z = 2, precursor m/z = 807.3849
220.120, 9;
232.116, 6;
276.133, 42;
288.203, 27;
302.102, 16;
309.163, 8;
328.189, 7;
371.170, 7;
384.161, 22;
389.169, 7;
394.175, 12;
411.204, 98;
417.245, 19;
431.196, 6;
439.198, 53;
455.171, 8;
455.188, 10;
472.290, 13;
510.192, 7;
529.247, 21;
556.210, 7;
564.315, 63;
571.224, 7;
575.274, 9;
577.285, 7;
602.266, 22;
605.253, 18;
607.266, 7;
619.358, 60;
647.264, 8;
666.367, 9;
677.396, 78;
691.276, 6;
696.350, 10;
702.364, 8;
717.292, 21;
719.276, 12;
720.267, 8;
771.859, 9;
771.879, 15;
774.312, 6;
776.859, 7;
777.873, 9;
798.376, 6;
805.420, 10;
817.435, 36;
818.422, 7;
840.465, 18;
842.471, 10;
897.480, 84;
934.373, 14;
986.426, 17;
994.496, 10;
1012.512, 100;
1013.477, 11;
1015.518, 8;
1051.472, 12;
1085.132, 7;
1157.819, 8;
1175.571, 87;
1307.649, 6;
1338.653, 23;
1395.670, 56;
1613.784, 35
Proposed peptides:
#1 AFGYYDGYLFEIR	0.99
Formula: C79H104N16O21; Mass error: -0.6 ppm; Share of listed intensity explained: 60%; Bond coverage: 11 of 12; Source protein: ATP phosphoribosyltransferase regulatory subunit (CCNA_03627, A0A0H3CDV1); Position in protein: 327-339; Organism: Caulobacter vibrioides; Order not fixed by the main ion series: I12-R13
Interpreted peaks:
220.120, 9 n/a;
232.116, 6 n/a;
276.133, 42 b3;
288.203, 27 y2;
302.102, 16 n/a;
309.163, 8 n/a;
328.189, 7 n/a;
371.170, 7 n/a;
384.161, 22 n/a;
389.169, 7 n/a;
394.175, 12 n/a;
411.204, 98 a4;
417.245, 19 y3;
431.196, 6 n/a;
439.198, 53 b4;
455.171, 8 n/a;
455.188, 10 n/a;
472.290, 13 n/a;
510.192, 7 n/a;
529.247, 21 n/a;
556.210, 7 n/a;
564.315, 63 y4;
571.224, 7 n/a;
575.274, 9 n/a;
577.285, 7 n/a;
602.266, 22 b5;
605.253, 18 n/a;
607.266, 7 n/a;
619.358, 60 n/a;
647.264, 8 n/a;
666.367, 9 n/a;
677.396, 78 y5;
691.276, 6 n/a;
696.350, 10 n/a;
702.364, 8 n/a;
717.292, 21 b6;
719.276, 12 n/a;
720.267, 8 n/a;
771.859, 9 y12++;
771.879, 15 n/a;
774.312, 6 b7;
776.859, 7 n/a;
777.873, 9 n/a;
798.376, 6 parent-H2O++;
805.420, 10 n/a;
817.435, 36 n/a;
818.422, 7 n/a;
840.465, 18 y6;
842.471, 10 n/a;
897.480, 84 y7;
934.373, 14 n/a;
986.426, 17 n/a;
994.496, 10 y8-H2O;
1012.512, 100 y8;
1013.477, 11 n/a;
1015.518, 8 n/a;
1051.472, 12 n/a;
1085.132, 7 n/a;
1157.819, 8 n/a;
1175.571, 87 y9;
1307.649, 6 n/a;
1338.653, 23 y10;
1395.670, 56 y11;
1613.784, 35 n/a

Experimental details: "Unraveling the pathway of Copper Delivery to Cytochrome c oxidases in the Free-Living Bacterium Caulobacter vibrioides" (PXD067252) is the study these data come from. Species of origin: Caulobacter vibrioides NA1000. Sample details: strain: NA1000; material: whole cells. The digest was prepared with trypsin. Measurements were performed with timsTOF Pro as the instrument.